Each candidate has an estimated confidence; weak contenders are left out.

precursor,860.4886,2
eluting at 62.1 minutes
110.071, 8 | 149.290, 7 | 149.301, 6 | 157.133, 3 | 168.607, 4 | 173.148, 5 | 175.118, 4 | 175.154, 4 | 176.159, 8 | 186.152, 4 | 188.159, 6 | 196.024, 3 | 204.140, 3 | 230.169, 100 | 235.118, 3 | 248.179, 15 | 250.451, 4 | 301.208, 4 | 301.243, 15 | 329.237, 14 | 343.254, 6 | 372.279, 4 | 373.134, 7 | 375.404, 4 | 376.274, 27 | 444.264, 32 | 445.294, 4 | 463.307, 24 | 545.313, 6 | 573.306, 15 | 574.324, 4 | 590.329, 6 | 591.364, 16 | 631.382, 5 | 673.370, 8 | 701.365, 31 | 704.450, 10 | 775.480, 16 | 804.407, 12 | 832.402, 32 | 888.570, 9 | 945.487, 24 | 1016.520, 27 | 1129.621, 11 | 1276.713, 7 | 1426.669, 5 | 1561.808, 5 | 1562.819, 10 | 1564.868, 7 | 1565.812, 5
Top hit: (tmt)-VDEQMLAIQSK(tmt) (firm)
PTMs: a TMT 6/10/11-plex tag on the N-terminus and a TMT 6/10/11-plex tag on K11
Molecular formula: C69[13C]8H132N16[15N]2O23S
Calculated monoisotopic mass: 1718.9643 Da
Mass error: -0.9 ppm
Cleavages seen: 10 of 10
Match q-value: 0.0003
Observed mass: 1718.963 Da
Peptide ends: one end was not made by the enzyme
Order not fixed by the main ion series: none
Interpreted peaks: intact tag 230.169, a1 301.243, b1 329.237, int. DEQ 373.134, y1 376.274, b2 444.264, y2-H2O 445.294, y2 463.307, a3 545.313, b3 573.306, y3 591.364, a4 673.370, b4 701.365, y4 704.450, y5 775.480, a5 804.407, b5 832.402, y6 888.570, b6 945.487, b7 1016.520, b8 1129.621, y9 1276.713

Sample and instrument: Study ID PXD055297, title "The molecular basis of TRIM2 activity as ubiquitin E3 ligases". Organisms in this study: Homo sapiens and Mus musculus. The sample: method: TMT isobaric labelling, high pH reversed-phase fractionation, nanoLC-MS/MS DDA; fraction: fraction 3. Peptides were generated by digestion with trypsin. The data were collected using HCD fragmentation.